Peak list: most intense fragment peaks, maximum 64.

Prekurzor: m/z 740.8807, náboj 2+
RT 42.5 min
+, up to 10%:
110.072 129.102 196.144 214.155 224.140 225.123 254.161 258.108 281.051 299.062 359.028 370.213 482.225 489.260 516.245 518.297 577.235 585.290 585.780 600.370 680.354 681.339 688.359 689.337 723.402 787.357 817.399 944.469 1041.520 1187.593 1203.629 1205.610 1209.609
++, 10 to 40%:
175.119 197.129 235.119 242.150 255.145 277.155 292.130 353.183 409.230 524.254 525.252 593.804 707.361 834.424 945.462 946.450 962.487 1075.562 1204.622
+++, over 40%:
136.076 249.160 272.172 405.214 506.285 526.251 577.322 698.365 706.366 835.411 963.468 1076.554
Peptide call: LYQLQQ[Deamidated]EAPHPR
Confidence in the match: more likely than not
Other candidates: LYQLQ[Deamidated]QEAPHPR (less likely)
The fragments leave the site open.
Source protein: N-chimaerin (CHN1, P15882) | Position in protein: 20-31 | Species: Homo sapiens | Precursor neutral mass: 1479.747 Da
Fragment ions for the first candidate: 506.285 is y4, 577.322 is y5, 272.172 is y2, 136.076 is imm(Y), 249.160 is a2, 963.468 is y8, 835.411 is y7, 1076.554 is y9, 405.214 is b3, 706.366 is y6, 277.155 is b2, 945.462 is y8-H2O, 292.130 is int. YQ, 175.119 is y1, 1204.622 is y10, 946.450 is y8-NH3, 593.804 is y10-H2O(2+), 255.145 is y2-NH3, 242.150 is int. QL, 235.119 is int. PH, 409.230 is y3, 518.297 is b4, 817.399 is y7-H2O, 688.359 is y6-H2O, 214.155 is int. QL-CO, 110.072 is imm(H), 1187.593 is y10-NH3, 689.337 is y6-NH3, 258.108 is int. QQ[Deamidated], 1209.609 is b10, 254.161 is y2-H2O, 489.260 is y4-NH3

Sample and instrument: The material is from Homo sapiens. Fragmentation type: HCD.